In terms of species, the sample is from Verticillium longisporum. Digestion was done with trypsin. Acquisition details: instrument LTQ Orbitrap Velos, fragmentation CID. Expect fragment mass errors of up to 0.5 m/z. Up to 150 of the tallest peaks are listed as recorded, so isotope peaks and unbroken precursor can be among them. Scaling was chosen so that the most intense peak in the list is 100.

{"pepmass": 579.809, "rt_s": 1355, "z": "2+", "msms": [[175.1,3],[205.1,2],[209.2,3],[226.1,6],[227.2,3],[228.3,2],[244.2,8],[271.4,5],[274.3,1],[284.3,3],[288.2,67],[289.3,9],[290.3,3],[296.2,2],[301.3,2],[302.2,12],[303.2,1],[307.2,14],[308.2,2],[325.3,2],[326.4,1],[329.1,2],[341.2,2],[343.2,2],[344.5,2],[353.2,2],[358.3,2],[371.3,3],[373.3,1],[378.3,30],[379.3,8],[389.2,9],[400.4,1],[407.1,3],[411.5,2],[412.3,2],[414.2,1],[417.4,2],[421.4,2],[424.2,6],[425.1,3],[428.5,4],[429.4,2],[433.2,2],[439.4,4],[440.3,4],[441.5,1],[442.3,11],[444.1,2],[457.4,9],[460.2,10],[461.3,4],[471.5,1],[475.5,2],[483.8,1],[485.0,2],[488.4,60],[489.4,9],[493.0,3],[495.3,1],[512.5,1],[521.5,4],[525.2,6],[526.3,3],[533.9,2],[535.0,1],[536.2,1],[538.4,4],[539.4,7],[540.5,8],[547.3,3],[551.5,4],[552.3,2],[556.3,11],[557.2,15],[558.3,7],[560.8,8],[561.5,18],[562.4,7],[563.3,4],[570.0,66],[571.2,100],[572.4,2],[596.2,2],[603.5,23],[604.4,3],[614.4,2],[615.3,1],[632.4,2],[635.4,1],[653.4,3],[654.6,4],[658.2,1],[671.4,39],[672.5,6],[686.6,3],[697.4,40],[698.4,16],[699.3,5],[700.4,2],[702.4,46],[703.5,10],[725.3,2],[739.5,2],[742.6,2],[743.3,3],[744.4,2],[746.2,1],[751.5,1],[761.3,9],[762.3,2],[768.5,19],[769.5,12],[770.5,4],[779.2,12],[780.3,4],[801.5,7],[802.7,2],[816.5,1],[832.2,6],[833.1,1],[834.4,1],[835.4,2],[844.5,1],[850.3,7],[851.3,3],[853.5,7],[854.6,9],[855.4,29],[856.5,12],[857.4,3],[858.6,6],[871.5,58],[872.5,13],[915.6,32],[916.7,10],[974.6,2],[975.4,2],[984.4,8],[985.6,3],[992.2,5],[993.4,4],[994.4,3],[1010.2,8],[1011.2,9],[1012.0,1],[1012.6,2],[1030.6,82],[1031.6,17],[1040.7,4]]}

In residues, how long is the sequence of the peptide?
Number of residues: 11.

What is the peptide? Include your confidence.
KDGGVVDAELR (confidence 99%)

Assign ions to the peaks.
571.2 -> precursor-H2O++; 1030.6 -> y10+; 288.2 -> y2+; 488.4 -> y4+; 871.5 -> b9+; 702.4 -> y6+; 671.4 -> b7+; 915.6 -> y9+; 603.5 -> y5+; 1031.6 -> y10+ 13C; 872.5 -> b9+ 13C; 302.2 -> y5++; 556.3 -> b6+; 703.5 -> y6+ 13C; 916.7 -> y9+ 13C; 457.4 -> b5+; 489.4 -> y4+ 13C; 244.2 -> b2+; 984.4 -> b10+; 539.4 -> b6-NH3+; 853.5 -> b9-H2O+; 801.5 -> y7+; 672.5 -> b7+ 13C; 858.6 -> y8+; 226.1 -> b2-H2O+; 440.3 -> b5-NH3+; 538.4 -> b6-H2O+; 604.4 -> y5+ 13C; 175.1 -> y1+; 653.4 -> b7-H2O+; 284.3 -> b3-NH3+; 301.3 -> b3+; 341.2 -> b4-NH3+; 441.5 -> b5-NH3+ 13C